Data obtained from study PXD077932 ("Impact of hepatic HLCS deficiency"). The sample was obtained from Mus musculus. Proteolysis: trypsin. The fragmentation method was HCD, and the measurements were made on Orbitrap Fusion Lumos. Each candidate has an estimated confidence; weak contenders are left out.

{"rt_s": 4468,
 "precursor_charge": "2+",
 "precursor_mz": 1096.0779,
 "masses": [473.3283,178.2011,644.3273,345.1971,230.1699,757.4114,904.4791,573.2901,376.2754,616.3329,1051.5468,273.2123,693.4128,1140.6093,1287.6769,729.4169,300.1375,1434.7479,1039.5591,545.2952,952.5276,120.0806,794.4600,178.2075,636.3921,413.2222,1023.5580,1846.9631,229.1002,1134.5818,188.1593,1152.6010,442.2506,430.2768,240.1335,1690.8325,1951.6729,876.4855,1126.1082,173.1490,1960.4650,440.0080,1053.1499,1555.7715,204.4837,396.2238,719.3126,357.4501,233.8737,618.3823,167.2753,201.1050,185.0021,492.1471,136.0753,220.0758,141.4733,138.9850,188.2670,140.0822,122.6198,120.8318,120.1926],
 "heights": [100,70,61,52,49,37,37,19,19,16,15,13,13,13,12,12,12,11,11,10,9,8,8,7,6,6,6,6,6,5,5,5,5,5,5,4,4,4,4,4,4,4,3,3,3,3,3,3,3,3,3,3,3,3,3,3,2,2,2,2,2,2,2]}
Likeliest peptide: [TMT6plex]-DPMAIFFTSGTTGYPK[TMT6plex] [0.99]
Modified residues: a TMT 6/10/11-plex tag on the N-terminus and a TMT 6/10/11-plex tag on K16 | Elemental formula: C96[13C]8H157N19[15N]2O28S | Share of listed intensity explained: 77% | Taxon: Mus musculus | Neutral mass: 2190.141 Da | Order not shown by the fragments: G10-T11
Interpreted peaks:
ion	m/z
Imm-F	120.08
Imm-Y	136.08
int. PM-28	201.11
int. PM	229.10
whole tag	230.17
int. PMA	300.14
b1	345.20
y1	376.28
int. PMAI	413.22
b2	442.25
y2	473.33
a3	545.30
b3	573.29
a4	616.33
y3-18	618.38
y3	636.39
b4	644.33
y4	693.41
a5	729.42
b5	757.41
y5	794.46
a6	876.49
b6	904.48
y7	952.53
a7	1023.56
y8	1039.56
b7	1051.55
b8-18	1134.58
y9	1140.61
b8	1152.60
y10	1287.68
y11	1434.75
b13	1555.77
y15	1846.96